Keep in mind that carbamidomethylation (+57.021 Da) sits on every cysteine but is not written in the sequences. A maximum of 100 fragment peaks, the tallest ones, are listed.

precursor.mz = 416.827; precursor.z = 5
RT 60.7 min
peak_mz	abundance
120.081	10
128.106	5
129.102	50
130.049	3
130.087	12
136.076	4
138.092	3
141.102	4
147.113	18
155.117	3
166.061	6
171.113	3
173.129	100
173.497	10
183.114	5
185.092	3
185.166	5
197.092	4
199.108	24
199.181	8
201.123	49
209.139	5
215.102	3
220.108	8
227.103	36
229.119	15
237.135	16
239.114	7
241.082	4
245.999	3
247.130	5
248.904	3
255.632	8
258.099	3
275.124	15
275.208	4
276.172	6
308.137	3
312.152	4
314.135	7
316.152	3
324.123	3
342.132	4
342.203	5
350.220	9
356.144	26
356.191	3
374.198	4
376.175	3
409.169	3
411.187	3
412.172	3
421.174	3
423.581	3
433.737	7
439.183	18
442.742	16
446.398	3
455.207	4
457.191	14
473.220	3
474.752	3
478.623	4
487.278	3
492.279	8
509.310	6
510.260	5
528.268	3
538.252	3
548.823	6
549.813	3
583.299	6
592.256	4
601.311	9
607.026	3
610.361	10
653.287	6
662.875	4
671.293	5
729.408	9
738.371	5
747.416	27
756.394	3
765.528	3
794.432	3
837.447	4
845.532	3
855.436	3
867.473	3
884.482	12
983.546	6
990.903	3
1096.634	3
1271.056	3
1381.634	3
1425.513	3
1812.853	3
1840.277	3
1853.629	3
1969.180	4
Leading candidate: SLPEETVDLIVHHTSFKK
Confidence: 99%
Other candidates: none close
PTMs: none
Calculated monoisotopic mass: 2079.1001 Da
Explained intensity: 52%
Bonds covered: 10 of 17
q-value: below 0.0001
Observed mass: 2079.099 Da
Interpreted peaks: a(2) (173.129), y(1)-H2O (129.102), b(2) (201.123), y(6) (747.416), internal-PEE (356.144), y(1) (147.113), y(7)++ (442.742), y(7) (884.482), y(1)-NH3 (130.087), y(5) (610.361), F immonium (120.081), y(6)-H2O (729.408), internal-IVH (350.220), y(8)++ (492.279), y(7)-H2O++ (433.737), y(4) (509.310), y(9)++ (548.823), y(8) (983.546), internal-PEETVD (671.293), b(2)-H2O (183.114), b(7)-H2O (738.371), internal-DLI (342.203), internal-VHH (374.198), y(2) (275.208), y(11)++ (662.875), b(5)-H2O (538.252), internal-HHT (376.175), internal-HTSF (473.220), internal-TVD (316.152), internal-IVHH (487.278), y(9) (1096.634)

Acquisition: Sampled organism(s): Mus musculus. Sample conditions: strain: CD-1 IGS. The digestion used trypsin. Analysis was carried out on Orbitrap Fusion.